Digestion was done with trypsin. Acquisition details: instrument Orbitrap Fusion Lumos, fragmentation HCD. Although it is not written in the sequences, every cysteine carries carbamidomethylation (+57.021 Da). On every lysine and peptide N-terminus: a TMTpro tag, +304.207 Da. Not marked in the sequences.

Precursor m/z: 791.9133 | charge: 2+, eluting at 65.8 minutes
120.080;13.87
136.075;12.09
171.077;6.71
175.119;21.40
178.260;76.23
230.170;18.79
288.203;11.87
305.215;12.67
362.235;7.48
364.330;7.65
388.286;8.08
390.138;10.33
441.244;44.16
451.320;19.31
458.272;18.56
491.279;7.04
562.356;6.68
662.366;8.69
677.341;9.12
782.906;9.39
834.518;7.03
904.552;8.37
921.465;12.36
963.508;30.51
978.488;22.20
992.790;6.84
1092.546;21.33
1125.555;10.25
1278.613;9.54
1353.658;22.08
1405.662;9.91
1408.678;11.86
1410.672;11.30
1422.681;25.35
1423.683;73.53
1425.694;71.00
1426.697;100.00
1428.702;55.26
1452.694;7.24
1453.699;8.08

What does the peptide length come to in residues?
The peptide is 12 residues long.

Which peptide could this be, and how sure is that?
1. GEEGIMGFP(+15.99)GIR (0.99)

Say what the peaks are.
immonium F = 120.080 | y1 = 175.119 | y2 = 288.203 | intact tag = 305.215 | b1 = 362.235 | y4-NH3 = 441.244 | y4 = 458.272 | b2 = 491.279 | y6 = 662.366 | b4 = 677.341 | precursor-H2O 2+ = 782.906 | b6 = 921.465 | y9 = 963.508 | b7 = 978.488 | y10 = 1092.546 | b8 = 1125.555